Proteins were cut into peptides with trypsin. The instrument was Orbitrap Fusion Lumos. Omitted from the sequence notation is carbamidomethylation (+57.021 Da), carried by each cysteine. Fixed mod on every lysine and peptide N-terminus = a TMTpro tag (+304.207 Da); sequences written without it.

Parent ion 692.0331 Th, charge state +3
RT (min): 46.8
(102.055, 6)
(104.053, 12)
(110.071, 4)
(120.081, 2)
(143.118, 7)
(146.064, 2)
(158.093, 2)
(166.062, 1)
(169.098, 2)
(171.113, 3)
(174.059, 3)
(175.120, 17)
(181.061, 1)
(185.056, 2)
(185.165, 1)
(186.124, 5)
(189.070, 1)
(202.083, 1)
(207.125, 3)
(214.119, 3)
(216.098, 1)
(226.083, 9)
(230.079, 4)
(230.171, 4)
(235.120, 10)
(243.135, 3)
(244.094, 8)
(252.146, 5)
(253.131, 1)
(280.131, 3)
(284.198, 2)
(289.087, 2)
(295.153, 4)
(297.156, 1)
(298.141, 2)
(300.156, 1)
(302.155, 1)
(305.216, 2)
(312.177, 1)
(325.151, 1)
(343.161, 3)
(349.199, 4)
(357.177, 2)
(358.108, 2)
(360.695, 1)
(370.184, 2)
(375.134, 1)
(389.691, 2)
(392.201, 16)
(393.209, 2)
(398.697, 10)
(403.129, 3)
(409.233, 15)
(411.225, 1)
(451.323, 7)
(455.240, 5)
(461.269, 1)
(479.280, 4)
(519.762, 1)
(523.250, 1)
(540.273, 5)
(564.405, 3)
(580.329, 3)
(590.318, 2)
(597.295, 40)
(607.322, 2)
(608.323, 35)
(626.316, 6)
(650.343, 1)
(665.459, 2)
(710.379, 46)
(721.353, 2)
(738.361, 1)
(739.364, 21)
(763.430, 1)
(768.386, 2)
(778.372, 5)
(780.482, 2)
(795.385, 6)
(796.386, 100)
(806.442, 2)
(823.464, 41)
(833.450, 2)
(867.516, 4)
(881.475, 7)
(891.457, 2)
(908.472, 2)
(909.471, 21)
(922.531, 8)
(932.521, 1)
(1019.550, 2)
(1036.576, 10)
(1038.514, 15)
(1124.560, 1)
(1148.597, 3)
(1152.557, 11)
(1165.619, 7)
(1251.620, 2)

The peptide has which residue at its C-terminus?
The residue is arginine (R).

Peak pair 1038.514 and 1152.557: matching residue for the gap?
The spacing of 114.043 matches asparagine (N), whose residue mass is 114.043.

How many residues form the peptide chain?
Its length is 16 residues.

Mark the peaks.
102.055 Imm-E
104.053 Imm-M
110.071 Imm-H
143.118 internal-GI-CO
158.093 y1-NH3
171.113 internal-GI
175.120 y1
186.124 internal-NV-CO
189.070 internal-MG
207.125 internal-PH-CO
214.119 internal-NV
216.098 internal-EN-CO
226.083 internal-EN-H2O
235.120 internal-PH
243.135 internal-IE
244.094 internal-EN
284.198 internal-ILG
295.153 y2-NH3
300.156 internal-GIE
302.155 internal-MGI
305.216 intact tag
312.177 y2
325.151 internal-ENV-H2O
343.161 internal-ENV
357.177 internal-IEN
409.233 y3
461.269 b2-H2O
479.280 b2
523.250 y4-NH3
540.273 y4
580.329 a3
590.318 b3-H2O
597.295 y5
608.323 b3
710.379 y6
721.353 b4-H2O
739.364 b4
768.386 a5
778.372 b5-H2O
796.386 b5
806.442 y7-NH3
823.464 y7
881.475 a6
891.457 b6-H2O
909.471 b6
922.531 y8
1019.550 y9-NH3
1036.576 y9
1038.514 b7
1124.560 a8
1148.597 y10-NH3
1152.557 b8
1165.619 y10
1251.620 b9

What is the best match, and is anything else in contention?
SSEMGIENVILGMPHR (prob. 0.99)

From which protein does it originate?
2-oxoglutarate dehydrogenase-like, mitochondrial (Ogdhl, E9Q7L0), residues 303 to 318.